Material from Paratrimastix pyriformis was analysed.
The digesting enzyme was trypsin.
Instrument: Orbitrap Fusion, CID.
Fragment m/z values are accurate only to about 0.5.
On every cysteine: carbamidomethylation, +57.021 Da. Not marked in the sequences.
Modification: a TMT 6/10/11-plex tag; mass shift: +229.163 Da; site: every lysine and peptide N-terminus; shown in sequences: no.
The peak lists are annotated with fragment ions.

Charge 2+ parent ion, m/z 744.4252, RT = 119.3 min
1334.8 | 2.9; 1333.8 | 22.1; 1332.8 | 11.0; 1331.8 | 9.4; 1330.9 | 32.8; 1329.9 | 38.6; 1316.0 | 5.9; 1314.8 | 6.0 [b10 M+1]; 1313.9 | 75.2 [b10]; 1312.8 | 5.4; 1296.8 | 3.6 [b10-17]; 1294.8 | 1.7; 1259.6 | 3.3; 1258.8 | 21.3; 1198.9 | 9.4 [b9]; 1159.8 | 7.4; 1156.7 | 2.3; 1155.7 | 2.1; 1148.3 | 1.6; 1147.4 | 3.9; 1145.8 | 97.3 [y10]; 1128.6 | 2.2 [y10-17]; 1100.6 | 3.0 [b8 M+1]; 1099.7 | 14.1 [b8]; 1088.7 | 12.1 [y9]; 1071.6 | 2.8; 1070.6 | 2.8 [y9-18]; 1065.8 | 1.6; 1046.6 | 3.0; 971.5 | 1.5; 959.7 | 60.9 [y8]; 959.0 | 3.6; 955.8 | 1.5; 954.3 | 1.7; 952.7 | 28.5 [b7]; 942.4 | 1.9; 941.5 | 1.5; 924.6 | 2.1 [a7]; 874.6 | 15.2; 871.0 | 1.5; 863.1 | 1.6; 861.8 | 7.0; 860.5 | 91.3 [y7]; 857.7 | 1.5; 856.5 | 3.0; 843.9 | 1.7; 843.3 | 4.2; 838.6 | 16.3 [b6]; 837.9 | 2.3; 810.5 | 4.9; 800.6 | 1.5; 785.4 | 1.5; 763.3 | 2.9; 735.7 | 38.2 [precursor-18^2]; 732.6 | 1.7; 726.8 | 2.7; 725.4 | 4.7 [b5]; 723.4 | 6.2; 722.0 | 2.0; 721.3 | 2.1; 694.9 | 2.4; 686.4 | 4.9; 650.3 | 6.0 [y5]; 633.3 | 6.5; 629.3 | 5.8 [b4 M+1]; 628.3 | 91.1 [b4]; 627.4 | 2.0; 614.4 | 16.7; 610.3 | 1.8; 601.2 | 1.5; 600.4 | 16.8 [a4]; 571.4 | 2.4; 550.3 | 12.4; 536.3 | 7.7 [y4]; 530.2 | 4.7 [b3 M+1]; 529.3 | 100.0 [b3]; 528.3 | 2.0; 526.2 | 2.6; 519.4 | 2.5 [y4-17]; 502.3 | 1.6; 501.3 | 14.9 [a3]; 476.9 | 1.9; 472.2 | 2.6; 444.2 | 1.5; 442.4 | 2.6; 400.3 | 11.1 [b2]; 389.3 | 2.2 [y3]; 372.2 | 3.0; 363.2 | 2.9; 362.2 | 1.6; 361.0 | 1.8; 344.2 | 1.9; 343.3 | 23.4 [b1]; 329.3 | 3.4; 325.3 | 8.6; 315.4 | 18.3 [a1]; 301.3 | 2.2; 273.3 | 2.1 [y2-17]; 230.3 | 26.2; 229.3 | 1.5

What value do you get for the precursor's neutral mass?
In daltons, 1486.836, from (m/z − 1.00728) × 2.

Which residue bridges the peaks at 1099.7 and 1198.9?
The gap equals 99.2 and corresponds to valine (V), which has a residue mass of 99.1.

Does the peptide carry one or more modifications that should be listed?
No, there is none to report.

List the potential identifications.
IGEVPINFVDR 0.99